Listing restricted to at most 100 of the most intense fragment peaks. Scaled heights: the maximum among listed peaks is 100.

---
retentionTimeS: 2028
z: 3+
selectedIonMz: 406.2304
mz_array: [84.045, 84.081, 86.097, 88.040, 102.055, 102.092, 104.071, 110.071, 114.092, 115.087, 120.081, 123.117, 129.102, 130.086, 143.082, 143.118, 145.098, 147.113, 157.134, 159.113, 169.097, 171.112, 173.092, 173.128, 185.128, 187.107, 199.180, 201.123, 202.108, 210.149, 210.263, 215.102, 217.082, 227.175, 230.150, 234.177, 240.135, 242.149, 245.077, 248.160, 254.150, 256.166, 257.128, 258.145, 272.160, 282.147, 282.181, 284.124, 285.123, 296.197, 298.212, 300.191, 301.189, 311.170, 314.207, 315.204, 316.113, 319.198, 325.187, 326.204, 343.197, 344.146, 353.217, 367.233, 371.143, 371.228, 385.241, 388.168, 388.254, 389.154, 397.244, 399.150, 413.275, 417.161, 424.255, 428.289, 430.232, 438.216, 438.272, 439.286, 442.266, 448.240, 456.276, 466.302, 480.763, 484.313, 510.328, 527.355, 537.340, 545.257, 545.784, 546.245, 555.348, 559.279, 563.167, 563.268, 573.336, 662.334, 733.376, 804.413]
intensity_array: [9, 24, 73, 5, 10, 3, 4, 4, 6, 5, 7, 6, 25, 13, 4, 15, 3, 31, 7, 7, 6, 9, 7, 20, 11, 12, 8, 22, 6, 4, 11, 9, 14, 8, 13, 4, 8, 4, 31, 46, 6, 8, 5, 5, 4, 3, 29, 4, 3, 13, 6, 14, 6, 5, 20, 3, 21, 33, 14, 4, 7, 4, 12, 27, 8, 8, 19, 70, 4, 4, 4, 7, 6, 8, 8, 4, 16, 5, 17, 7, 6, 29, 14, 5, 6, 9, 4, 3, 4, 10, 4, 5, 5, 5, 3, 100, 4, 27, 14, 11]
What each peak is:
147.113: y1 +K
248.160: y2 +T
319.198: y3 +A
448.240: y4 +E
563.268: y5 +D
662.334: y6 +V
733.376: y7 +A
804.413: y8 +A
187.107: b2 +VS
300.191: b3 +L
413.275: b4 +L
484.313: b5 +A
555.348: b6 +A
129.102: y1-H2O
130.086: y1-NH3
230.150: y2-H2O
301.189: y3-H2O
430.232: y4-H2O
545.257: y5-H2O
546.245: y5-NH3
169.097: b2-H2O
282.181: b3-H2O
466.302: b5-H2O
537.340: b6-H2O
159.113: a2
527.355: a6
115.087: internal AA-CO
143.082: internal AA
143.118: internal AV-CO
145.098: internal AT-CO
157.134: internal LA-CO
171.112: internal AV
173.092: internal AT
173.128: internal SL-CO
185.128: internal LA
199.180: internal LL-CO
201.123: internal SL
215.102: internal VD
217.082: internal DE-CO
227.175: internal LL
242.149: internal AAV
245.077: internal DE
256.166: internal LAA
296.197: internal SLL-H2O
298.212: internal LLA
314.207: internal SLL
316.113: internal DEA
344.146: internal VDE
417.161: internal DEAT
84.045: imm. E-H2O
84.081: imm. K-NH3
86.097: imm. L/I
88.040: imm. D
102.055: imm. E
Shortlist:
1) VSLLAAVDEATK - almost certain, 99%
PTMs: none
Error: -1.4 ppm
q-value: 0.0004
Neutral mass: 1215.669 Da
Order not shown by the fragments: V1-S2

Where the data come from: Sampled organism(s): Ursus arctos arctos. Sample details: material: blood plasma (EDTA); extract: 50K MWCO filter permeate. The proteins underwent trypsin digestion. Instrument: Q Exactive HF, HCD.